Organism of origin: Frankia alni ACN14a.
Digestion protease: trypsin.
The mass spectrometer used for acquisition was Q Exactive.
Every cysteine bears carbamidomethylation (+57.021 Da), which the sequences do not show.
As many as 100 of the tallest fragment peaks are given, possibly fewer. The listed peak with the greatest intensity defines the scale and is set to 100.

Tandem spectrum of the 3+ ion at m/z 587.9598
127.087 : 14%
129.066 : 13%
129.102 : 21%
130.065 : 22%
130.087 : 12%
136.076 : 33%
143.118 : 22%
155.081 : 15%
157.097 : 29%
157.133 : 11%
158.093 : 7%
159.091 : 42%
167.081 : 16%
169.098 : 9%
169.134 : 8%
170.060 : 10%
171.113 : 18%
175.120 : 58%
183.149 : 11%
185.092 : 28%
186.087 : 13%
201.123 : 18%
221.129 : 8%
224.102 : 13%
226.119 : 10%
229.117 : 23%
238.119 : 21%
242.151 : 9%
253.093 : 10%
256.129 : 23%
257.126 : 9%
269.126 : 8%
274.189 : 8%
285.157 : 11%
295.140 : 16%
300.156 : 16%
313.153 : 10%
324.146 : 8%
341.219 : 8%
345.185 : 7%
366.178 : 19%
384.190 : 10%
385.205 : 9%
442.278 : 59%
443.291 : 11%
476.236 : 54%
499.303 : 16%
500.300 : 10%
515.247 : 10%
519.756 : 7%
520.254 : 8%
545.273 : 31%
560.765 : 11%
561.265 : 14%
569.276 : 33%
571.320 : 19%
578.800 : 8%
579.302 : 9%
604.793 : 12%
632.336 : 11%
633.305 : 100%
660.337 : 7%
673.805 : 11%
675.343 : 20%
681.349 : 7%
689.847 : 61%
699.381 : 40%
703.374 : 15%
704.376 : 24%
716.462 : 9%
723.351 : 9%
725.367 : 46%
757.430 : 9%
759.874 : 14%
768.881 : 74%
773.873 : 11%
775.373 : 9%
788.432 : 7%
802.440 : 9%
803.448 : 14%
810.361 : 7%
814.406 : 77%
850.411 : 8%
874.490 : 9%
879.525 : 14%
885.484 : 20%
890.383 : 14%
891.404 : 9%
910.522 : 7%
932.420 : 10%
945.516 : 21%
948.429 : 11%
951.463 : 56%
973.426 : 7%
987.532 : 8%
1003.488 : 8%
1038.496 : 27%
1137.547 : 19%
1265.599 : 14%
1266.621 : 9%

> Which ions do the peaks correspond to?
175.120,y(1) +R
274.189,y(2) +V
442.278,y(4) +PA
571.320,y(5) +E
699.381,y(6) +Q
814.406,y(7) +D
951.463,y(8) +H
476.236,y(8) 2+
1137.547,y(9) +W
569.276,y(9) 2+
604.793,y(10) 2+ +A
1265.599,y(11) +G
633.305,y(11) 2+
689.847,y(12) 2+ +I
725.367,y(13) 2+ +A
768.881,y(14) 2+ +S
545.273,y(15) 3+ +P
129.066,b(2) +AG
226.119,b(3) +P
313.153,b(4) +S
384.190,b(5) +A
158.093,y(1)-NH3
560.765,y(9)-NH3 2+
759.874,y(14)-H2O 2+
295.140,b(4)-H2O
366.178,b(5)-H2O
285.157,a(4)
127.087,internal GP-CO
143.118,internal IG-CO
155.081,internal GP
157.097,internal PS-CO
167.081,internal PS-H2O
169.098,internal PA
171.113,internal IG
185.092,internal PS
238.119,internal PSA-H2O
242.151,internal AIG
253.093,internal HD
256.129,internal PSA
324.146,internal WH
159.091,immonium W
561.265,y(9)-NH3 2+ isotope

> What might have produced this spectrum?
AGPSAIGAWHDQEPAVR 0.99
Probably mixed in: VEAAVAASLADR, 2+, precursor 586.82. Ions: b(2) 229.117, b(3) 300.156, y(6) 632.336, y(7) 703.374, y(8) 802.440